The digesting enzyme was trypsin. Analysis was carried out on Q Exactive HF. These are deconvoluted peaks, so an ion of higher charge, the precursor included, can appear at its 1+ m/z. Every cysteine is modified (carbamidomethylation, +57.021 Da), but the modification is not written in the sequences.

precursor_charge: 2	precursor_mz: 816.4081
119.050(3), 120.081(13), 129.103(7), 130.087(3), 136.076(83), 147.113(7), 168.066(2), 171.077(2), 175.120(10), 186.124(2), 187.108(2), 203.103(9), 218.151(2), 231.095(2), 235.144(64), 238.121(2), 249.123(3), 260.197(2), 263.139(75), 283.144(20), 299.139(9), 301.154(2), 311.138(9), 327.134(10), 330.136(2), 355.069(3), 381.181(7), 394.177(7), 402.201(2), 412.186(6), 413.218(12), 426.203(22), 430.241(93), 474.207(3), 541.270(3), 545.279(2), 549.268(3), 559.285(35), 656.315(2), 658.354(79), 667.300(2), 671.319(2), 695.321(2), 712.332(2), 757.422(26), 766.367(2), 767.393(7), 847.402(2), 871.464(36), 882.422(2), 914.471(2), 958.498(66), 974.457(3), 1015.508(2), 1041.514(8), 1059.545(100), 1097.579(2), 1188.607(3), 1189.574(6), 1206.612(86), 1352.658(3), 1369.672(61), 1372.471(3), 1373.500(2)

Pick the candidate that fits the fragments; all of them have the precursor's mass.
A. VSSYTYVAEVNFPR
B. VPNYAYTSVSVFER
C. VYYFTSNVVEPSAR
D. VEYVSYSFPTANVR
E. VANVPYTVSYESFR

C, i.e. VYYFTSNVVEPSAR. For the b and y ions, the match counts are 2 for A, 2 for B, 13 for C, 1 for D and 1 for E.

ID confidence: 0.99
What each peak is:
120.081  imm. F
136.076  imm. Y
175.120  y1
235.144  a2
249.123  FT internal
263.139  b2
283.144  YF-CO internal
299.139  YY-CO internal
311.138  YF internal
327.134  YY internal
394.177  YFT-H2O internal
402.201  TSNV internal
412.186  YFT internal
413.218  y4-NH3
426.203  b3
430.241  y4
541.270  y5-H2O
559.285  y5
656.315  b5-H2O
658.354  y6
757.422  y7
871.464  y8
958.498  y9
974.457  b8
1059.545  y10
1188.607  y11-H2O
1206.612  y11
1352.658  y12-NH3
1369.672  y12